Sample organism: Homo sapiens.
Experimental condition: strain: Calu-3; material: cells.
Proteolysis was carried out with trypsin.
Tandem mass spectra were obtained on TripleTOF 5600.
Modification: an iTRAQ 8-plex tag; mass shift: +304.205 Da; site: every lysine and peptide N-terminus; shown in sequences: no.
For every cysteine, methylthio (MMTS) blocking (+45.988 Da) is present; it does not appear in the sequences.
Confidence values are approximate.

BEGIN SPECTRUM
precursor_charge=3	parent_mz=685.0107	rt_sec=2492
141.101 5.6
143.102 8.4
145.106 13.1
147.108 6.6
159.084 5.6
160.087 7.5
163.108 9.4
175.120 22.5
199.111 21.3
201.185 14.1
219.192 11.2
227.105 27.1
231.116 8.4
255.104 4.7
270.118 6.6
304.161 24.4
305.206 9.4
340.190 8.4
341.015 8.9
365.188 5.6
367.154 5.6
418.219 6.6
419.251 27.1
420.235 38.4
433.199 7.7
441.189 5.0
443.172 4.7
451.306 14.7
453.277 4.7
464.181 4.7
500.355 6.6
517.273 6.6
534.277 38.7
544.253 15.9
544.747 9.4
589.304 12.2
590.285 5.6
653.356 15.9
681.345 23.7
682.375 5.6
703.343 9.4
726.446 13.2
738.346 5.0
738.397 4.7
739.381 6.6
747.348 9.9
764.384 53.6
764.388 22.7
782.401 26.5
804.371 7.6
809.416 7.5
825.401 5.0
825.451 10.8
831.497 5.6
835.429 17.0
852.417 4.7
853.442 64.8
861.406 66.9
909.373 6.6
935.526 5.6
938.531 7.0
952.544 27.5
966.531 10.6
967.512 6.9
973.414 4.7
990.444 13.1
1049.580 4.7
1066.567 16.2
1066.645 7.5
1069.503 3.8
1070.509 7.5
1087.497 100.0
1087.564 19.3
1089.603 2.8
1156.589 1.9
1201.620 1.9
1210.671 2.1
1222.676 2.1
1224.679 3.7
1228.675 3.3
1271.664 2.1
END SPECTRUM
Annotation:
m/z 175.120: y1
m/z 304.161: y2
m/z 420.235: b1
m/z 433.199: y3
m/z 534.277: b2
m/z 544.253: y10++
m/z 589.304: y5
m/z 653.356: a3
m/z 681.345: b3
m/z 703.343: y6
m/z 764.388: b4-H2O
m/z 782.401: b4
m/z 804.371: y7
m/z 835.429: b5-H2O
m/z 853.442: b5
m/z 861.406: y8
m/z 966.531: b6
m/z 973.414: y9-NH3
m/z 990.444: y9
m/z 1069.503: y10-H2O
m/z 1087.497: y10
Candidate: DNFTAIPEGTNGVEER
Probability correct: 99%
Elemental formula: C80[13C]7H137N24[15N]O32
Precursor error: +1.8 ppm
Bonds covered: 14 of 15
From protein: Dihydropyrimidinase-related protein 3 (DPYSL3, Q14195)